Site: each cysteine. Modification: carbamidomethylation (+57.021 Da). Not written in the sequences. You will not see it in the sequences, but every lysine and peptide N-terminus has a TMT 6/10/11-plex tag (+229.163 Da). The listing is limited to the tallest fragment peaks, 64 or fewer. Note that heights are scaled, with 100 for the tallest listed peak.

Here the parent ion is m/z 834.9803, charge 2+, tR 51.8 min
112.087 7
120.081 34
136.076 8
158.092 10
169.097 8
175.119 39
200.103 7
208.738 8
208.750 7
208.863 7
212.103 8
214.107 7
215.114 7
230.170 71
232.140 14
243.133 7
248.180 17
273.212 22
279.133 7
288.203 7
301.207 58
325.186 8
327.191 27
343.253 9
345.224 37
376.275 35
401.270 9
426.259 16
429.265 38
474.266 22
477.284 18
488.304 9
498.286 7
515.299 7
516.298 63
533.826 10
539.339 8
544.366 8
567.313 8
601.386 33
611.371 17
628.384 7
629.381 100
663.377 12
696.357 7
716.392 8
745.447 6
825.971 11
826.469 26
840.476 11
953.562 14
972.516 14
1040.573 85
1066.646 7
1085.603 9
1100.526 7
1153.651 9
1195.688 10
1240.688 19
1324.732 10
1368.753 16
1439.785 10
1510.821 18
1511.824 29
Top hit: AQSIPNILEEIGR
Match confidence: 0.99
Chemical formula: C70[13C]4H126N19[15N]O23
Theoretical neutral mass: 1667.9409 Da
Precursor error: +3.1 ppm
Matched intensity: 69%
Cleavages seen: 11 of 12
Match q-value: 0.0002
Protein match: Lysophospholipid acyltransferase family protein (E8L03_09035, A0ABX6NH81)
Peak identities: b4 (629.381); y9 (1040.573); tag ion (230.170); b3 (516.298); b1 (301.207); y1 (175.119); b2 (429.265); y3 (345.224); a4 (601.386); precursor-NH3++ (826.469); y4 (474.266); a1 (273.212); y11 (1240.688); b4-H2O (611.371); y12 (1368.753); b7 (953.562); y2 (232.140); precursor-H2O++ (825.971); b6 (840.476); b9 (1195.688); b10 (1324.732); y1-NH3 (158.092); a2 (401.270); a3 (488.304); y10 (1153.651); internal PN (212.103); internal PNILE (567.313); y6 (716.392); internal IPN (325.186); imm. R-NH3 (112.087); b3-H2O (498.286); b8 (1066.646); y2-NH3 (215.114); internal PNILEE (696.357); internal LE (243.133)

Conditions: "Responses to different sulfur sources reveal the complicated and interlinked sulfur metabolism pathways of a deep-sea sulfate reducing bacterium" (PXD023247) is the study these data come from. Biological source: Oceanidesulfovibrio marinus. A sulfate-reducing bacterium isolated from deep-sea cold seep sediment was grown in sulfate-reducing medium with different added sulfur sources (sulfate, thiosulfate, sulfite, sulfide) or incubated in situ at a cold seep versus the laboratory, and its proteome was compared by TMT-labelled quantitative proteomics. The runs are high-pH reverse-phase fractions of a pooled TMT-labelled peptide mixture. Digested with trypsin. Run on Q Exactive Plus, fragmented with HCD.